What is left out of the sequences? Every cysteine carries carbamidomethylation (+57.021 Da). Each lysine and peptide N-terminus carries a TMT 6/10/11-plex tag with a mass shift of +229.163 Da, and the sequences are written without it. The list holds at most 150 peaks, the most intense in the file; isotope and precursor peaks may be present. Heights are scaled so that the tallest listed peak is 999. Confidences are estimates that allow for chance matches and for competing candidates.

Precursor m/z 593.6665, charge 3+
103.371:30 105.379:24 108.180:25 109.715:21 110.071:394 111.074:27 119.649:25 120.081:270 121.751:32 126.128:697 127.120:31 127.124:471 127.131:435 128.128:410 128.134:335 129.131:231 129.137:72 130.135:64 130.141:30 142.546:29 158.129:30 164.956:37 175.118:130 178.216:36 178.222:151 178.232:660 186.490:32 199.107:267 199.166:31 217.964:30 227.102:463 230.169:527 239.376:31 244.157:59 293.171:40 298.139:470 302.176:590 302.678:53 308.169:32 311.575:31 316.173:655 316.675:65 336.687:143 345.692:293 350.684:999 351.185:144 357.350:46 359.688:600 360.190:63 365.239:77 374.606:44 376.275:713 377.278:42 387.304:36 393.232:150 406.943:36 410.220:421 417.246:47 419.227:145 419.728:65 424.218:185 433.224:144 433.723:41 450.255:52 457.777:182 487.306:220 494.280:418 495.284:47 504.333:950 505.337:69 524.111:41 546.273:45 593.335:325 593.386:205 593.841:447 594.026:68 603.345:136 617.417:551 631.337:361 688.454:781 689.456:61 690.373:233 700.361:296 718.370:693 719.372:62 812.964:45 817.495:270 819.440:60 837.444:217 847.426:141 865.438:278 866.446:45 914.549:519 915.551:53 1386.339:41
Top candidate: YTHSFPEALQK
Match probability: 0.99
Modified residues: only the fixed ones
Theoretical neutral mass: 1777.9769 Da
Backbone bonds with an ion: 10 of 10
Precursor neutral mass: 1777.978 Da
Residues the ladder does not order: none
Fragment ions:
110.071,imm. H
111.074,imm. H+i
120.081,imm. F
126.128,reporter
127.120,reporter
127.124,reporter
127.131,reporter
128.128,reporter
128.134,reporter
129.131,reporter
129.137,reporter
130.135,reporter
130.141,reporter
199.107,int. PE-CO
227.102,int. PE
230.169,whole tag
244.157,y2-NH3^2
298.139,int. PEA
316.173,b3^2
316.675,b3^2+i
350.684,b4-H2O^2
351.185,b4-H2O^2+i
359.688,b4^2
360.190,b4^2+i
365.239,a1
376.275,y1
377.278,y1+i
393.232,b1
424.218,b5-H2O^2
433.224,b5^2
433.723,b5^2+i
457.777,y6^2
487.306,y2-NH3
494.280,b2
495.284,b2+i
504.333,y2
505.337,y2+i
546.273,b7^2
603.345,a3
617.417,y3
631.337,b3
688.454,y4
689.456,y4+i
690.373,a4
700.361,b4-H2O
718.370,b4
719.372,b4+i
817.495,y5
837.444,a5
847.426,b5-H2O
865.438,b5
866.446,b5+i
914.549,y6
915.551,y6+i

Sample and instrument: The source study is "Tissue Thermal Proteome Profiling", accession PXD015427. Species sampled: Rattus norvegicus. The enzyme used for digestion was trypsin. Fragmentation by HCD; spectra measured on Q Exactive.